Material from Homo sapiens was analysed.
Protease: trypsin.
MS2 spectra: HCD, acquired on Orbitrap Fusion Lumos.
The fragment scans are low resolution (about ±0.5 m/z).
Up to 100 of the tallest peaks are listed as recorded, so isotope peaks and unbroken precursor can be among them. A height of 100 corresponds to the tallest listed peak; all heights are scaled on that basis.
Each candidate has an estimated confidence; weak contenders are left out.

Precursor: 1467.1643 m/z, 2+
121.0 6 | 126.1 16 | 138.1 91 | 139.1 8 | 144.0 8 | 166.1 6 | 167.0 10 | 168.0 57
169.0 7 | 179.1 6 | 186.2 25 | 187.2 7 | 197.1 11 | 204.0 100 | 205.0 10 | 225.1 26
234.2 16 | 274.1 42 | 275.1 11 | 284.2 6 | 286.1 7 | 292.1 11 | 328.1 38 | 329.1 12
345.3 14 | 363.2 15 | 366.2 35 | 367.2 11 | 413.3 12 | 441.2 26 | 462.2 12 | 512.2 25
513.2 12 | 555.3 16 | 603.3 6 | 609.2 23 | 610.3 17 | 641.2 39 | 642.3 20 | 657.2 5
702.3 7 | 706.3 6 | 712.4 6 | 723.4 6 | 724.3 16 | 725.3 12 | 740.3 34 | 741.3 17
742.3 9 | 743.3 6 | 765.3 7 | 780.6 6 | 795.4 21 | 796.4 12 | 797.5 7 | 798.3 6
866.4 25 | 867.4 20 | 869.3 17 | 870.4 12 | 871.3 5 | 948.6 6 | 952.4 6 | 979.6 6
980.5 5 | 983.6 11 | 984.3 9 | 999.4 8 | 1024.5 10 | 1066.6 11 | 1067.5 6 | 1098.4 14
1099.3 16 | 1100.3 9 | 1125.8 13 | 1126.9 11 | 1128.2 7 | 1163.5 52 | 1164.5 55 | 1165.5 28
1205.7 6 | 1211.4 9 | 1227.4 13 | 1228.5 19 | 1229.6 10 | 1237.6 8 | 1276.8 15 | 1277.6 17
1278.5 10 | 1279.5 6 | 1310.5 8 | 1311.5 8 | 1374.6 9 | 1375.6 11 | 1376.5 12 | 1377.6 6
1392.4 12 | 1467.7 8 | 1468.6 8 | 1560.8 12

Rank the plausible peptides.
SHCIAEVENDEM(ox)PADLPSLAADFVESK (very strong, 99%)

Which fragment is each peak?
234.2  y2 +SK
363.2  y3 +E
462.2  y4 +V
609.2  y5 +F
724.3  y6 +D
795.4  y7 +A
866.4  y8 +A
979.6  y9 +L
1066.6  y10 +S
1163.5  y11 +P
1276.8  y12 +L
780.6  y15++ +PAD
1211.4  y22++
225.1  b2 +SH
328.1  b3 +C
441.2  b4 +I
512.2  b5 +A
641.2  b6 +E
740.3  b7 +V
869.3  b8 +E
1098.4  b10 +ND
1227.4  b11 +E
706.3  y6-H2O
197.1  a2
712.4  a7
1374.6  y13-NH3 or b12
642.3  b6 iso1
741.3  b7 iso1
796.4  y7 iso1
1067.5  y10 iso1